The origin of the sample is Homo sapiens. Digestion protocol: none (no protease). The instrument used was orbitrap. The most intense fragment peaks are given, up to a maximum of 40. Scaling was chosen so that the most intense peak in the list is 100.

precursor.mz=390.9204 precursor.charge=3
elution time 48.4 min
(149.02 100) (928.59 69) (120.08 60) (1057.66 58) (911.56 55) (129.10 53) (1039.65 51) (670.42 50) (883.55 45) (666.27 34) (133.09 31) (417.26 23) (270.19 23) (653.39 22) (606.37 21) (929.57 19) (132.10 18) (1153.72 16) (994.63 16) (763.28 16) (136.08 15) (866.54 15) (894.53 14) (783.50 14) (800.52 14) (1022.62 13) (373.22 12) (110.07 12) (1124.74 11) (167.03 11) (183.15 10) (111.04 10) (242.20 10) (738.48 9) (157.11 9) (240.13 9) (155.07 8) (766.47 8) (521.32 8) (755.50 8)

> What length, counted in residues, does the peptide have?
The peptide has 9 residues.

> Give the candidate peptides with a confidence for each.
RLFPRLQKL (0.99)

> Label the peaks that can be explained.
120.08 [immonium F] | 132.10 [y1] | 242.20 [a2] | 270.19 [b2] | 417.26 [b3] | 653.39 [b5-17] | 670.42 [b5] | 755.50 [a6] | 766.47 [b6-17] | 783.50 [b6] | 894.53 [b7-17] | 911.56 [b7] | 1022.62 [b8-17] | 1039.65 [b8]

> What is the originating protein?
ERO1-like protein alpha (ERO1A, Q96HE7), residues 60 to 68.

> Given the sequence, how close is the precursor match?
Computed m/z 390.9205, giving -0.3 ppm error.